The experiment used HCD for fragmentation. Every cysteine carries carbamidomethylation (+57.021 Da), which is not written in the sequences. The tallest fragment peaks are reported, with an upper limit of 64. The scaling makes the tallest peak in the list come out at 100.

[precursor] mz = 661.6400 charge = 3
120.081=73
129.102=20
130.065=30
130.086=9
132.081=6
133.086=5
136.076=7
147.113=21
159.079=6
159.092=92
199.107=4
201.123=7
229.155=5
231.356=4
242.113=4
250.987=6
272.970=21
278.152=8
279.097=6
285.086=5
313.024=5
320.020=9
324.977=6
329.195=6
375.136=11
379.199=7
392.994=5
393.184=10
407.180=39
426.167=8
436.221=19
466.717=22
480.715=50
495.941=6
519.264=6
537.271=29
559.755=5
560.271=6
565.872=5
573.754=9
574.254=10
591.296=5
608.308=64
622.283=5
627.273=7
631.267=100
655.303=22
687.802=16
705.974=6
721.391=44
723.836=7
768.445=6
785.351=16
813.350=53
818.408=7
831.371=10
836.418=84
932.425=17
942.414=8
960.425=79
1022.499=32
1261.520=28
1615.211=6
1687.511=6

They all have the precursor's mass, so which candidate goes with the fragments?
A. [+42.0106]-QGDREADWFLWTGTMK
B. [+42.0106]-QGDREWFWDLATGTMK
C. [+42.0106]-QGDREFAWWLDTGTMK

B, i.e. [+42.0106]-QGDREWFWDLATGTMK.

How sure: confident
Fragment assignments: 147.113: y1, 278.152: y2, 379.199: y3, 436.221: y4, 537.271: y5, 608.308: y6, 721.391: y7, 836.418: y8, 1022.499: y9, 574.254: b8++, 723.836: b11++, 129.102: y1-H2O, 130.086: y1-NH3, 519.264: y5-H2O, 818.408: y8-H2O, 120.081: imm F, 159.092: imm W